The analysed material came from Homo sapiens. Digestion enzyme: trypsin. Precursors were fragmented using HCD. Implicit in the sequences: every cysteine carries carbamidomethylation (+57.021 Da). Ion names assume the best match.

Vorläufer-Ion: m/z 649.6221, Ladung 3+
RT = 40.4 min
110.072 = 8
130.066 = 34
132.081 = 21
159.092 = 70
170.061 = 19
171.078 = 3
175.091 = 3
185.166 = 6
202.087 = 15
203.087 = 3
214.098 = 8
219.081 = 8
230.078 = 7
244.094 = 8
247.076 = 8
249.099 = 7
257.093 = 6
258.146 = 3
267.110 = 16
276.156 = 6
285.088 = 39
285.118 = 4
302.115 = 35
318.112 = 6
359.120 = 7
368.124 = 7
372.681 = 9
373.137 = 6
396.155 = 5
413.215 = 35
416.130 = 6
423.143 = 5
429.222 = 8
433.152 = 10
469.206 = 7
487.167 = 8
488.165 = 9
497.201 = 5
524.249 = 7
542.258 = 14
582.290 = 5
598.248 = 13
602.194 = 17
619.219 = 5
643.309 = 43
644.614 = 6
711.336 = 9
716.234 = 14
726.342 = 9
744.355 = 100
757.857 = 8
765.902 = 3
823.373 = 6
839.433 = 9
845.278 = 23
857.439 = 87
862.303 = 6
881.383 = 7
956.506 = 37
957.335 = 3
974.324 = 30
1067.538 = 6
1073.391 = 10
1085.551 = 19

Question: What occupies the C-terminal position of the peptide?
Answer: It is lysine (K).

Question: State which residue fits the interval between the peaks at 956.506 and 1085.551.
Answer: The peaks are 129.045 apart, matching glutamine (Q) with deamidation with residue mass 129.043.

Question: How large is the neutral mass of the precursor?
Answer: 1945.844 Da. Working: subtract the proton mass 1.00728 from the m/z, then multiply by 3.

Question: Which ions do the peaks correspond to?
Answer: y6 744.355 | y7 857.439 | immonium W 159.092 | y5 643.309 | y8 956.506 | b2 302.115 | y3 413.215 | b8-NH3 974.324 | b7-NH3 845.278 | y9 1085.551 | int(EH) 267.110 | y4 542.258 | b6-NH3 716.234 | b9-NH3 1073.391 | b3 433.152 | y6++ 372.681 | y7-H2O 839.433 | int(DNEQ(deam)) 488.165 | y6-H2O 726.342 | int(NE) 244.094 | immonium H 110.072 | int(DM) 247.076 | int(DM-CO) 219.081 | y7++ 429.222 | y13++ 757.857 | int(DN) 230.078 | int(TTEH) 469.206 | y4-H2O 524.249 | int(DNE) 359.120 | int(EH-H2O) 249.099 | int(NEQ(deam)) 373.137 | y9-H2O 1067.538 | b7 862.303 | int(DMA) 318.112 | y14++ 823.373 | y2 276.156 | int(TEHE) 497.201 | b5 619.219 | int(EHE) 396.155 | y2-H2O 258.146 | int(MA-CO) 175.091 | int(MA) 203.087

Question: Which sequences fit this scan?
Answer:
1. WDMADNEQ(deam)VLTTEHEK, confident, 98%